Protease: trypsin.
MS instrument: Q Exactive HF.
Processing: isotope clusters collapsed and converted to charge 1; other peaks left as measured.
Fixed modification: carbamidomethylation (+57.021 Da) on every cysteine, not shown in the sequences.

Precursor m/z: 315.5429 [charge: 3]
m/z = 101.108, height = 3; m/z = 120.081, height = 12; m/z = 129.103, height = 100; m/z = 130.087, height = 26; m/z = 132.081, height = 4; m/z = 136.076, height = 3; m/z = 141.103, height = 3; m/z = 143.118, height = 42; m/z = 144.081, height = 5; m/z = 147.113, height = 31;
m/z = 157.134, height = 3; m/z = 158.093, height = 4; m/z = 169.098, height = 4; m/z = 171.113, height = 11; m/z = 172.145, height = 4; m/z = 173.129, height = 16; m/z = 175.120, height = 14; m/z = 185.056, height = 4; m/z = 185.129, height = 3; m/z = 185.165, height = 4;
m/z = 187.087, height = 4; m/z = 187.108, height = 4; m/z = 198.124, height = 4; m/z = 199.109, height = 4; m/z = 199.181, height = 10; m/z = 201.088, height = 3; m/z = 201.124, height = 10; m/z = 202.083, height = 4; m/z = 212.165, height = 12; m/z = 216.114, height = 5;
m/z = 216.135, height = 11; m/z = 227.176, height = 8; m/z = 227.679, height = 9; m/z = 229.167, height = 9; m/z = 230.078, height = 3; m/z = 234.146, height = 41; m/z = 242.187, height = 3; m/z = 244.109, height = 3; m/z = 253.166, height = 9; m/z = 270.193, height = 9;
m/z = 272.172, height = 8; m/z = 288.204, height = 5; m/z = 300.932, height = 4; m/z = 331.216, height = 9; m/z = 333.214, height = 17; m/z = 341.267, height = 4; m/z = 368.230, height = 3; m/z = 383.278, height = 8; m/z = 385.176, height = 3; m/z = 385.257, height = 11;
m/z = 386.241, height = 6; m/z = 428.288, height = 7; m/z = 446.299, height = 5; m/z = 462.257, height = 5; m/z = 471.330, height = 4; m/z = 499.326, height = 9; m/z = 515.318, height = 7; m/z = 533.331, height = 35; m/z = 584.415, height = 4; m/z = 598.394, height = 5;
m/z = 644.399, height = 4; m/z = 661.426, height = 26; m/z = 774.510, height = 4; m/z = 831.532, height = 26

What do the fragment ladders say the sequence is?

The precursor, m/z 315.5429 with charge state 3+, has neutral mass 943.607 Da.

With water plus a proton (19.018) as the starting point, the y ladder from the C-terminus reads:
y1 147.113: +128.095 = K
y2 234.146: +87.033 = S
y3 333.214: +99.068 = V
y4 446.299: +113.085 = L/I
y5 533.331: +87.032 = S
y6 661.426: +128.095 = K
y7 774.510: +113.084 = L/I
y8 831.532: +57.022 = G
Gap from the last y ion to MH+: 113.08 = L/I

Beginning at a proton (1.007), read the b ions from the N-terminus:
b2 171.113: +170.106 = possibly A + V, or G + L/I
b? 499.326: +328.213 = a gap, left open

The sequence assigned to this spectrum is LGLKSLVSK, and its computed mass is 943.607 Da. The ladders do not distinguish L from I.

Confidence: 0.99
Interpreted peaks:
- K immonium, 101.108
- y_1-H2O, 129.103
- y_1-NH3, 130.087
- a_2, 143.118
- y_1, 147.113
- internal-VS-H2O, 169.098
- b_2, 171.113
- internal-SL-CO, 173.129
- internal-VS, 187.108
- internal-SL, 201.124
- y_2-H2O, 216.135
- y_2, 234.146
- internal-LK, 242.187
- y_6 2+, 331.216
- y_3, 333.214
- internal-GLKS, 386.241
- y_4-H2O, 428.288
- y_4, 446.299
- a_5, 471.330
- b_5, 499.326
- y_5-H2O, 515.318
- y_5, 533.331
- y_6-NH3, 644.399
- y_6, 661.426
- y_7, 774.510
- y_8, 831.532